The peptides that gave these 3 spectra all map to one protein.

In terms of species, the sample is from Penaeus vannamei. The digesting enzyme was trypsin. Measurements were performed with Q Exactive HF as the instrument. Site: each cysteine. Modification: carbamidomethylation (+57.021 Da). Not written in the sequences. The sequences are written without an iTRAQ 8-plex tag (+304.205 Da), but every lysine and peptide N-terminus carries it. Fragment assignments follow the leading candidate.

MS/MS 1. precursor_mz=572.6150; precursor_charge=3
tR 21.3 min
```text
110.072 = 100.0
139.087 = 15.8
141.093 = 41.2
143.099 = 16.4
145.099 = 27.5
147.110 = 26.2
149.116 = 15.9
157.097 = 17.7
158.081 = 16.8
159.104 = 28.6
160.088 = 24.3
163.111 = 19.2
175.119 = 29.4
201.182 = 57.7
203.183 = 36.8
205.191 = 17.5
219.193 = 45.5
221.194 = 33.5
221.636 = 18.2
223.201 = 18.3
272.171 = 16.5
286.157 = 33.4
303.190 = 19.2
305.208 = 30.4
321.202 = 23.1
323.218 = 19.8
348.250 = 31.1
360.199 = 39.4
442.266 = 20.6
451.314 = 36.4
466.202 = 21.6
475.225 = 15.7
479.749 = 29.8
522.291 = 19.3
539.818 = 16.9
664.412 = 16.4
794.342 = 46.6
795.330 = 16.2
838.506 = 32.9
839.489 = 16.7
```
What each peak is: 175.119 y1 +R | 360.199 y3 +QG | 475.225 y4 +D | 794.342 y7 +GFD | 466.202 y8 2+ +H | 442.266 b1 +H | 221.636 b1 2+ | 286.157 b2 2+ +E | 110.072 immonium H
Putative peptide: HEITHGFDDQGR (confident)

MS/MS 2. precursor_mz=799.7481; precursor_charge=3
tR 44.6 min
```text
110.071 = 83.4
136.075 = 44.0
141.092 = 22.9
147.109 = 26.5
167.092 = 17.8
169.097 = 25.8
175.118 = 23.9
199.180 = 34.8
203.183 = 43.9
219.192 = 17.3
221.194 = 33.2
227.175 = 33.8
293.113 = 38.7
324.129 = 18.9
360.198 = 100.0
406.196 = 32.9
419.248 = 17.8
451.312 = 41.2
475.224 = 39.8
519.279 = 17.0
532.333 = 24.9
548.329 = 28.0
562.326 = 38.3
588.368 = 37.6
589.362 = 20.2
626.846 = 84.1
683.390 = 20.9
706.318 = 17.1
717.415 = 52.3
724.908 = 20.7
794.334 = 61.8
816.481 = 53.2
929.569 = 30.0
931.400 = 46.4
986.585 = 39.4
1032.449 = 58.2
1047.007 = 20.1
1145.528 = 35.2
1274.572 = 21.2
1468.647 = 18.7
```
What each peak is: 175.118 y1 +R | 360.198 y3 +QG | 475.224 y4 +D | 794.334 y7 +GFD | 931.400 y8 +H | 1032.449 y9 +T | 1145.528 y10 +I | 1274.572 y11 +E | 706.318 y12 2+ +H | 1468.647 y13 +G | 419.248 b2 +GG | 532.333 b3 +I | 589.362 b4 +G | 717.415 b5 +Q | 816.481 b6 +V | 929.569 b7 +I | 986.585 b8 +G | 562.326 b9 2+ +H | 626.846 b10 2+ +E | 683.390 b11 2+ +I | 724.908 b12-H2O 2+ | 324.129 internal GHE | 110.071 immonium H
Putative peptide: GGIGQVIGHEITHGFDDQGR (confident)

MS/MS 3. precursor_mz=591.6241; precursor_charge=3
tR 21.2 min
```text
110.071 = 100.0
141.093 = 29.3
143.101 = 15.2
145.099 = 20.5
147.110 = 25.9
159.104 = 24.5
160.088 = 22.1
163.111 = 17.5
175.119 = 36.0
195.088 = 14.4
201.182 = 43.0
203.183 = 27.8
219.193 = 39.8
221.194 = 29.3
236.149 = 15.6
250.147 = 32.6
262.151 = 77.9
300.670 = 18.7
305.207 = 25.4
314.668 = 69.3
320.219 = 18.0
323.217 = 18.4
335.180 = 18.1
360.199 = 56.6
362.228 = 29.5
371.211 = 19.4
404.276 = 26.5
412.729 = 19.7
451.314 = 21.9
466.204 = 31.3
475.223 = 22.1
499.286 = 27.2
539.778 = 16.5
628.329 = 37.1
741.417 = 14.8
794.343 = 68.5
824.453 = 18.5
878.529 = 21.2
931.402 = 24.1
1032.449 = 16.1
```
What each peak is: 175.119 y1 +R | 360.199 y3 +QG | 475.223 y4 +D | 794.343 y7 +GFD | 931.402 y8 +H | 466.204 y8 2+ | 1032.449 y9 +T | 362.228 b1 +G | 499.286 b2 +H | 250.147 b2 2+ | 628.329 b3 +E | 314.668 b3 2+ | 741.417 b4 +I | 371.211 b4 2+ | 824.453 b5-H2O | 412.729 b5-H2O 2+ | 195.088 internal HG | 110.071 immonium H
Putative peptide: GHEITHGFDDQGR (confident)

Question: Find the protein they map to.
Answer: Endothelin-converting enzyme 1 (C7M84_021305, A0A3R7LPK0).

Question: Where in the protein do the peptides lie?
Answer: GGIGQVIGHEITHGFDDQGR (627-646), GHEITHGFDDQGR (634-646), HEITHGFDDQGR (635-646).

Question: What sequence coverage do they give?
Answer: 20 of 806 residues covered (2%).